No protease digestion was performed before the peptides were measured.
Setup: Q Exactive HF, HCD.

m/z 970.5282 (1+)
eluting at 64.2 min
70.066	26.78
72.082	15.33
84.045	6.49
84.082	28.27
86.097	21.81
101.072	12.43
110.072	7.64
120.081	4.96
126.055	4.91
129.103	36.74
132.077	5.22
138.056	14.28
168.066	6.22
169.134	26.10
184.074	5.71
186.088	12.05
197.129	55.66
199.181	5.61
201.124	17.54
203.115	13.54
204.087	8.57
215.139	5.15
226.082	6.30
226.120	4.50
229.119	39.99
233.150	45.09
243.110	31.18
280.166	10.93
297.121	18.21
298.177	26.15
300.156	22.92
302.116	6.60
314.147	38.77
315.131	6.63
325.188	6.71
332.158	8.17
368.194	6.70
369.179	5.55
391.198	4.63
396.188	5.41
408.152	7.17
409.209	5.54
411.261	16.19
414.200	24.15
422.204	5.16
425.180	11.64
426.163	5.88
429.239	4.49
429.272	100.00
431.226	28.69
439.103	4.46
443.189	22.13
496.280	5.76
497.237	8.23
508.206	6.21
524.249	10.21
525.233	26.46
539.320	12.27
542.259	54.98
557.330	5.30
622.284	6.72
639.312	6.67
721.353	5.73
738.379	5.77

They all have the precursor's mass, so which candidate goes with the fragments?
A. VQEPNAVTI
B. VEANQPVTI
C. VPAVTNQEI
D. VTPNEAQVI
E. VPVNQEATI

B, sequence VEANQPVTI. b and y ions matched in the spectrum: 3 for A, 9 for B, 1 for C, 2 for D and 3 for E.

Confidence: 99%
Peak assignments: y2 233.150, y4 429.272, y5 557.330, b2 229.119, b3 300.156, b4 414.200, b5 542.259, b6 639.312, b7 738.379, y2-H2O 215.139, y4-H2O 411.261, y5-H2O 539.320, b4-H2O 396.188, b5-H2O 524.249, b5-NH3 525.233, b6-NH3 622.284, b7-NH3 721.353, a2 201.124, int PV-CO 169.134, int AN 186.088, int PV 197.129, int QP 226.120, int NQ 243.110, int PVT-H2O 280.166, int EAN-H2O 297.121, int PVT 298.177, int ANQ 314.147, int EAN 315.131, int QPV 325.188, int EANQ 443.189, imm. P 70.066, imm. V 72.082, imm. E-H2O 84.045, imm. L/I 86.097, imm. Q 101.072